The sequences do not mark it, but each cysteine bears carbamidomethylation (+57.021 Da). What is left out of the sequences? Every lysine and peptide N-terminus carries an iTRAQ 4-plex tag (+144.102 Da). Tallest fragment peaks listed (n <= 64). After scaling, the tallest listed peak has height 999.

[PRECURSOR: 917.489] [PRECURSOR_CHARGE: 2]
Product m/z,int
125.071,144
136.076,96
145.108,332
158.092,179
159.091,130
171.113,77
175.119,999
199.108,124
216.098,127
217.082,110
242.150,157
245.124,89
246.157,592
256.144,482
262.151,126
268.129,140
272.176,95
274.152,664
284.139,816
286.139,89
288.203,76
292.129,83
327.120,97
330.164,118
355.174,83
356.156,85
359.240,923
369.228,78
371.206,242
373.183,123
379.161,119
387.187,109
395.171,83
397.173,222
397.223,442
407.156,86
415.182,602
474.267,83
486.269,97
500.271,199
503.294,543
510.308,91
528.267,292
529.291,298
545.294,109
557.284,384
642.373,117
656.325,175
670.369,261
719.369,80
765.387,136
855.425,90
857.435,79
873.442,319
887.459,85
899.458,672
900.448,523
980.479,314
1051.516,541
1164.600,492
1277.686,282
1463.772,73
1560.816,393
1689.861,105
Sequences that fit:
1) EPWLLASQYQDAIR, very likely, 90%
Modified residues: only the fixed ones
Backbone bonds with an ion: 11 of 13
Source protein: Neutral alpha-glucosidase AB (Ganab, Q8BHN3)
Residues: 685-698
Organism: Mus musculus
Peaks accounted for:
- 136.076: imm Y
- 145.108: tag ion
- 158.092: y1-17
- 159.091: imm W
- 175.119: y1
- 216.098: internal SQ
- 246.157: a1
- 256.144: internal PW-28
- 274.152: b1
- 284.139: internal PW
- 288.203: y2
- 292.129: internal QY
- 359.240: y3
- 371.206: b2
- 379.161: internal SQY
- 397.223: internal PWL
- 407.156: internal YQD
- 474.267: y4
- 510.308: internal PWLL
- 529.291: a3
- 557.284: b3
- 642.373: a4
- 670.369: b4
- 765.387: y6
- 980.479: y8
- 1051.516: y9
- 1164.600: y10
- 1277.686: y11
- 1463.772: y12
- 1560.816: y13

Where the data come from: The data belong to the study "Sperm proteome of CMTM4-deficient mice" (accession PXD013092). The specimen is from Mus musculus. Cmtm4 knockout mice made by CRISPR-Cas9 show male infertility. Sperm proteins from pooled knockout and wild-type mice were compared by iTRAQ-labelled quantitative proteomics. Sample conditions: material: sperm; itraq mix: Cmtm4 knockout and wild type. Enzyme: trypsin. The mass spectrometer used for acquisition was Q Exactive.